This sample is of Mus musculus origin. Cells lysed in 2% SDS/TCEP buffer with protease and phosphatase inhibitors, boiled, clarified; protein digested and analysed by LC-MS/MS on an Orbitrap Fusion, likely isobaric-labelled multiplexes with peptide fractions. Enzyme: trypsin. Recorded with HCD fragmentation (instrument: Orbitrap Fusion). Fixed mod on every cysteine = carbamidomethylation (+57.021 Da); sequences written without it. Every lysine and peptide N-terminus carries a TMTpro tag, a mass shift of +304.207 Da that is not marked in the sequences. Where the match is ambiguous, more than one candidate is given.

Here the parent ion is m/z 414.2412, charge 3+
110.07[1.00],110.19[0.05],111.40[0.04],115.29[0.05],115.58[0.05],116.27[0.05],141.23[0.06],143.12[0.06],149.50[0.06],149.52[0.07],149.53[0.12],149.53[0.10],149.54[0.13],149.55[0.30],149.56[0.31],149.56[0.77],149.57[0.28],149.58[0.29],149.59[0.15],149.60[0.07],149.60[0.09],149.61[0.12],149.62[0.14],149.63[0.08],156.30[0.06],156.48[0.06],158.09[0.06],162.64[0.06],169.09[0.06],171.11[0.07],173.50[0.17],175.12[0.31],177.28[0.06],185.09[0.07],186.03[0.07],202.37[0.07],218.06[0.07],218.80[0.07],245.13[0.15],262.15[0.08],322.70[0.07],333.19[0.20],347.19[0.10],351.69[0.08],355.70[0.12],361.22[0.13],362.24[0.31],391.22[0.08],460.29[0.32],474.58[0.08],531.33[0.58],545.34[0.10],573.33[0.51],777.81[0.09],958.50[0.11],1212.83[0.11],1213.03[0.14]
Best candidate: GPNHAVVSR
Certainty: 0.99
PTMs: only the fixed ones | Molecular formula: C47[13C]7H90N16[15N]2O15 | Backbone bonds with an ion: 7 of 8 | Protein match: Serotransferrin (TF, Q29443) | Protein positions: 608-616 | Organism: Bos taurus
Fragment assignments: 110.07 [imm. H], 143.12 [internal-AV-CO], 158.09 [y1-NH3+], 171.11 [internal-AV], 175.12 [y1+], 245.13 [y2-NH3+], 262.15 [y2+], 347.19 [b4-NH3++], 355.70 [b4++], 361.22 [y3+], 362.24 [b1+], 391.22 [b5++], 460.29 [y4+], 531.33 [y5+], 545.34 [a3+], 573.33 [b3+]